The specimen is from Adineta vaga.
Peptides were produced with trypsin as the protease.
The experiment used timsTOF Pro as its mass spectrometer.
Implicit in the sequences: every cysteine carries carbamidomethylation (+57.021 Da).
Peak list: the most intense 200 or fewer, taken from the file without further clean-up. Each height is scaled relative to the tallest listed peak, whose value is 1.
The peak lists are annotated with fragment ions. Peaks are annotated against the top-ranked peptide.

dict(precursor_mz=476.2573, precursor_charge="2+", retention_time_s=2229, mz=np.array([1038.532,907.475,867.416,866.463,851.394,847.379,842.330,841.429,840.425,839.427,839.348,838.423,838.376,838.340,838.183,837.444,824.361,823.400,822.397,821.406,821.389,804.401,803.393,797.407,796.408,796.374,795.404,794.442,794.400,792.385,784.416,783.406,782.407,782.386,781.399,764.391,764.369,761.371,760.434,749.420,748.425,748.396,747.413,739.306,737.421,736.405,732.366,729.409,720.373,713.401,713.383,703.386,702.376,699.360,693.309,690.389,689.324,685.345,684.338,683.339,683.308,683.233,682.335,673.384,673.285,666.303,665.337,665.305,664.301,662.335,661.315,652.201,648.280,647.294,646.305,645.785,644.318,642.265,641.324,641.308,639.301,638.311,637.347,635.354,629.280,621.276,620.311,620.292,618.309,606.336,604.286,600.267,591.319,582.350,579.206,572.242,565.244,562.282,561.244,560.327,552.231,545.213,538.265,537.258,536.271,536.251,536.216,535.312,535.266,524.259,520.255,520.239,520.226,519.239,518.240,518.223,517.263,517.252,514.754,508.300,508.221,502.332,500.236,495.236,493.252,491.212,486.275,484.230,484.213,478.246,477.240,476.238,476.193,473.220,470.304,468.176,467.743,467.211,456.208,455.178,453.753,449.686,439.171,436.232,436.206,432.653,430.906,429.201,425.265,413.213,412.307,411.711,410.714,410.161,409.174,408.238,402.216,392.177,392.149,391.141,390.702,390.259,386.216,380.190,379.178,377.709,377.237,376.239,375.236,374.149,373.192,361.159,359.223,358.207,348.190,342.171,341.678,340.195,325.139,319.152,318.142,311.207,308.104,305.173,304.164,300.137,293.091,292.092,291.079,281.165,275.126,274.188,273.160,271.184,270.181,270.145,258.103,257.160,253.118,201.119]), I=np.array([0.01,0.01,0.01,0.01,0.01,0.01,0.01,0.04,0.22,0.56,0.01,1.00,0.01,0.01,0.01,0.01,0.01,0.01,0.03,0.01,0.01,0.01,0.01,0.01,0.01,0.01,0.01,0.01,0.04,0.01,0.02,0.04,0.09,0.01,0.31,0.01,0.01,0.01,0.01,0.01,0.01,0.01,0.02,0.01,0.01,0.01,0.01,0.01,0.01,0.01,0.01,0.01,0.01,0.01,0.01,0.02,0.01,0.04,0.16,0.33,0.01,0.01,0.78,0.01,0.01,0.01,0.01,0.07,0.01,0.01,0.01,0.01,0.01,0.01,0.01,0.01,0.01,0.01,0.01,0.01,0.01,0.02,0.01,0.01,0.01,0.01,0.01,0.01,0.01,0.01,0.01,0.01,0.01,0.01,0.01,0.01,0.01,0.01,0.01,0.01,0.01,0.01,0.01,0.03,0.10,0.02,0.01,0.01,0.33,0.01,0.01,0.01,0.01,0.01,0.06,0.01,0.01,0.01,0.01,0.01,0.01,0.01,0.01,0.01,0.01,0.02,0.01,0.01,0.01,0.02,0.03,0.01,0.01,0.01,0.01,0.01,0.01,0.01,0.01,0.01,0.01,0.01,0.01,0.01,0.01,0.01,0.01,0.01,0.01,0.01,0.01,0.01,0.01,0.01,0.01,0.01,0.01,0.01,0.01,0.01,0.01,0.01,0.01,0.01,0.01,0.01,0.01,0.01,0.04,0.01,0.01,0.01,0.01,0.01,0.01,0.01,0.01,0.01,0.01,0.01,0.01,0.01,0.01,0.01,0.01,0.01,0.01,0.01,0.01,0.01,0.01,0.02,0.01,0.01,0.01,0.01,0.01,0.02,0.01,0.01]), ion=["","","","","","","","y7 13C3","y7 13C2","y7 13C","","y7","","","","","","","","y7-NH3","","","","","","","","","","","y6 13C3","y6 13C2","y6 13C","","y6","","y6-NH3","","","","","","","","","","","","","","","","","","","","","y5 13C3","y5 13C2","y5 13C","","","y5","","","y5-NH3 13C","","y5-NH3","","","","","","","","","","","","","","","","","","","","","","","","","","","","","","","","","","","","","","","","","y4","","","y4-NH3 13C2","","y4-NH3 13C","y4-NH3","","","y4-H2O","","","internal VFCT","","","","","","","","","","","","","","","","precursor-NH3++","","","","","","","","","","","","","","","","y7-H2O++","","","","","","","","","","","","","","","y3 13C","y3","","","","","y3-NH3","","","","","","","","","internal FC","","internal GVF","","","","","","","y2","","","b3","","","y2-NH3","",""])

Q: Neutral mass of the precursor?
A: 950.500 Da, from (m/z − 1.00728) × 2.

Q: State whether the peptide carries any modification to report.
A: None.

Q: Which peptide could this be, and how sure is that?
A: IGVFCTVR (confidence 0.99)

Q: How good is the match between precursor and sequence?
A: A theoretical m/z of 476.2577 puts the error at -0.8 ppm.

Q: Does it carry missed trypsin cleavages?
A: Missed sites: 0.

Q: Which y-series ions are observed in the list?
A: y2, y3, y4, y5, y6 and y7.

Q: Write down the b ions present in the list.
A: b3.